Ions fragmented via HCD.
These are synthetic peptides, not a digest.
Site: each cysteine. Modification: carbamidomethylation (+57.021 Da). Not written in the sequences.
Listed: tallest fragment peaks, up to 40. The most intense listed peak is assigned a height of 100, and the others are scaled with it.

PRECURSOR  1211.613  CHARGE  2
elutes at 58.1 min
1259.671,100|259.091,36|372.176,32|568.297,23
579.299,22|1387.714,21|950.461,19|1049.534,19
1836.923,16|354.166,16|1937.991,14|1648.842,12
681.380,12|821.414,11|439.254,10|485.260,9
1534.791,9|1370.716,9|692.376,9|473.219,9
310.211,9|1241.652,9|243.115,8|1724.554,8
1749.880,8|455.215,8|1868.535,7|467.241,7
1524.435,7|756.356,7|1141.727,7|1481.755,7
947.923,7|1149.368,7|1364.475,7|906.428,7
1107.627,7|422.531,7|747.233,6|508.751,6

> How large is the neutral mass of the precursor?
Subtract 1.00728 from the m/z and multiply the result by 2: 2421.211 Da.

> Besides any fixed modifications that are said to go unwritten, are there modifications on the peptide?
No reportable modification.

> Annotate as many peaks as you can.
b2 at 259.09 | internal PIV at 310.21 | b3-H2O at 354.17 | b3 at 372.18 | internal PIVE at 439.25 | b4-H2O at 467.24 | internal EEIT at 473.22 | b4 at 485.26 | b5-H2O at 568.30 | y5 at 579.30 | internal PIVEEI at 681.38 | y6 at 692.38 | y7 at 821.41 | y8 at 950.46 | y9 at 1049.53 | y11-H2O at 1241.65 | y11 at 1259.67 | y12-NH3 at 1370.72 | y12 at 1387.71 | y13 at 1534.79 | y14 at 1648.84 | y15 at 1749.88 | y16 at 1836.92 | y17 at 1937.99

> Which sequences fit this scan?
EELLTSTNFQPIVEEITETTK - 0.99

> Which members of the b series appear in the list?
b2, b3 and b4.

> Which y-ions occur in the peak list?
y5, y6, y7, y8, y9, y11, y12, y13, y14, y15, y16 and y17.

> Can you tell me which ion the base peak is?
The identity of the m/z 1259.671 peak is y11: the last 11 residues (PIVEEITETTK), charge 1+.

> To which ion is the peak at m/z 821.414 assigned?
The m/z 821.414 peak is y7, meaning the last 7 residues (EITETTK), charge 1+.